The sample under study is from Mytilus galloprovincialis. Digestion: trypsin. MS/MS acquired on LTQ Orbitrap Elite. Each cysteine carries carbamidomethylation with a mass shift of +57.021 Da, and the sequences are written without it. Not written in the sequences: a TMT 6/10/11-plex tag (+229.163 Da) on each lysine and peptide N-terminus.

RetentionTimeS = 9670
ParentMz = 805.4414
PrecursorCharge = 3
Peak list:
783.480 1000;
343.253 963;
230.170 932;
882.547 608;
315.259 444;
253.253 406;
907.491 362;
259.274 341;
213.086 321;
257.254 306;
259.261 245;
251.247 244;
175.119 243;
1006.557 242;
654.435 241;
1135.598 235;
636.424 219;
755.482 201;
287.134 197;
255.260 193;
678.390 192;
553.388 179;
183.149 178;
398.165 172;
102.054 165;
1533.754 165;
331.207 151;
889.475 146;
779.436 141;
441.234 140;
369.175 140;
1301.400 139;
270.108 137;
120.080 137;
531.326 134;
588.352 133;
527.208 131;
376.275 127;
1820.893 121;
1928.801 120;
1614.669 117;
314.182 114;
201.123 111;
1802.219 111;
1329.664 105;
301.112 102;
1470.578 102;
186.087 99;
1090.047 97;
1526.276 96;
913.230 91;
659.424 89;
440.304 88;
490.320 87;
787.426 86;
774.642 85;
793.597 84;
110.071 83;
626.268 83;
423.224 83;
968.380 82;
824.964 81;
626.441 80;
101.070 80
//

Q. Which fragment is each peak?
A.
ion	m/z
y1	175.12
y3	331.21
y5	531.33
y6	678.39
y7	779.44
y8	907.49
y9	1006.56
y10	1135.60
b1	343.25
b2	440.30
b3	553.39
b4	654.44
b5	783.48
b6	882.55
y3-17	314.18
y8-18	889.48
b4-18	636.42
a1	315.26
a4	626.44
a5	755.48
int GQ	186.09
int TV	201.12
int PD	213.09
int PDG	270.11
int DGQ	301.11
int VPDG	369.18
int PDGQ	398.17
int PLTE	441.23
int PDGQE	527.21
imm Q	101.07
imm E	102.05
imm F	120.08
cleaved tag	230.17

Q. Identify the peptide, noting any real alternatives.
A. IPLTEVPDGQEVQTFTVGVR
Match confidence: 0.99
Close rivals: none

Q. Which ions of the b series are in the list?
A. b1, b2, b3, b4, b5 and b6.